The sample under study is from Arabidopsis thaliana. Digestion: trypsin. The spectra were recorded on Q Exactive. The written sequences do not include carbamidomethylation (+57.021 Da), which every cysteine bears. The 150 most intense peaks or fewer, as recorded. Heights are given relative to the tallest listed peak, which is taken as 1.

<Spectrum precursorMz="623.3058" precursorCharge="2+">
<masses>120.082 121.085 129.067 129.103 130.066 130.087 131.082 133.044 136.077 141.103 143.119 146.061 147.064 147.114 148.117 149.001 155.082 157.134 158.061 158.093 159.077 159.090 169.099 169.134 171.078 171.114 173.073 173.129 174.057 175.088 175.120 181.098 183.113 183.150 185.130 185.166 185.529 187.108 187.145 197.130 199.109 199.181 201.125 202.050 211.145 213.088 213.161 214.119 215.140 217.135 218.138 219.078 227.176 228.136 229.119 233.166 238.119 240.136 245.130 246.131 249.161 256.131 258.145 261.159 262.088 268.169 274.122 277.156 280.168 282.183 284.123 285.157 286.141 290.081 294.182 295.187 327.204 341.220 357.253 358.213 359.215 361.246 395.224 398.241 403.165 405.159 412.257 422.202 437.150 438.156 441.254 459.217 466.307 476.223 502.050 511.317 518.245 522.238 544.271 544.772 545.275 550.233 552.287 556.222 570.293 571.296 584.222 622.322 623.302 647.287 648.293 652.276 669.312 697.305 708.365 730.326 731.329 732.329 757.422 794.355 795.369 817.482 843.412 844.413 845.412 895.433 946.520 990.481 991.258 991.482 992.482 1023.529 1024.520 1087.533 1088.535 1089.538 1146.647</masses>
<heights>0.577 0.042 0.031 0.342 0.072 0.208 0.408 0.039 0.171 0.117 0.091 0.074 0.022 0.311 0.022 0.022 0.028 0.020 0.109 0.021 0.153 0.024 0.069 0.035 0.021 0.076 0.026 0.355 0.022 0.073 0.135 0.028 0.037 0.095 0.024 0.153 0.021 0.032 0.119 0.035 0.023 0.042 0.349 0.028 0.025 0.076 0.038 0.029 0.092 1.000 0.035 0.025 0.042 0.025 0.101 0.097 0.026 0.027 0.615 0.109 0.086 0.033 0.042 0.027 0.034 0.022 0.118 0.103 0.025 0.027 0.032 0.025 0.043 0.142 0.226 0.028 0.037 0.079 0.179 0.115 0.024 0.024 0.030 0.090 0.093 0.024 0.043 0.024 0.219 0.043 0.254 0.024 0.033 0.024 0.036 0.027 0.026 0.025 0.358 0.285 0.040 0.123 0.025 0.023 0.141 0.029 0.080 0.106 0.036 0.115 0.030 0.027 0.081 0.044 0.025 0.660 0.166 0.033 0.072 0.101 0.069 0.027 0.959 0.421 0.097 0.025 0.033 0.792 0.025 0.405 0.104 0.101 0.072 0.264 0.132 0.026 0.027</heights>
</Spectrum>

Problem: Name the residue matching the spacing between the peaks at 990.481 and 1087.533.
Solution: The spacing comes out at 97.052. That corresponds to proline (P), residue mass 97.053.

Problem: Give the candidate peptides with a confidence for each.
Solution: SAPFICEFFK, 99%

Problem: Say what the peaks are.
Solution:
120.082: imm. F
121.085: imm. F M+1
129.103: y1-18
130.087: y1-17
131.082: a2
133.044: imm. C(cam)
141.103: internal AP-28
147.114: y1
148.117: y1 M+1
159.077: b2
169.099: internal AP
217.135: internal PF-28
218.138: internal PF-28 M+1
228.136: a3
233.166: internal FI-28
238.119: b3-18
245.130: internal PF
246.131: internal PF M+1
256.131: b3
261.159: internal FI
262.088: internal CE-28
274.122: internal IC
277.156: y2-17
290.081: internal CE
294.182: y2
295.187: y2 M+1
358.213: internal PFI
359.215: internal PFI M+1
403.165: internal ICE
437.150: internal CEF
438.156: internal CEF M+1
441.254: y3
518.245: internal PFIC
544.271: y8^2
544.772: y8^2 M+1
545.275: y8^2 M+2
550.233: internal FICE
552.287: y4-18
570.293: y4
571.296: y4 M+1
584.222: internal CEFF
623.302: p^2
647.287: internal PFICE
648.293: internal PFICE M+1
730.326: y5
731.329: y5 M+1
732.329: y5 M+2
794.355: internal PFICEF
843.412: y6
844.413: y6 M+1
845.412: y6 M+2
990.481: y7
991.482: y7 M+1
992.482: y7 M+2
1087.533: y8
1088.535: y8 M+1
1089.538: y8 M+2

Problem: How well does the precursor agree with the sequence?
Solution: Referenced to the computed m/z of 623.3023, the error is +5.7 ppm.

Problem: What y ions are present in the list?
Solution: y1, y2, y3, y4, y5, y6, y7 and y8.

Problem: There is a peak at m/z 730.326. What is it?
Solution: Identity of m/z 730.326: y5 - the last 5 residues (CEFFK), charge 1+.

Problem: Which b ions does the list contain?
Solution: b2 and b3.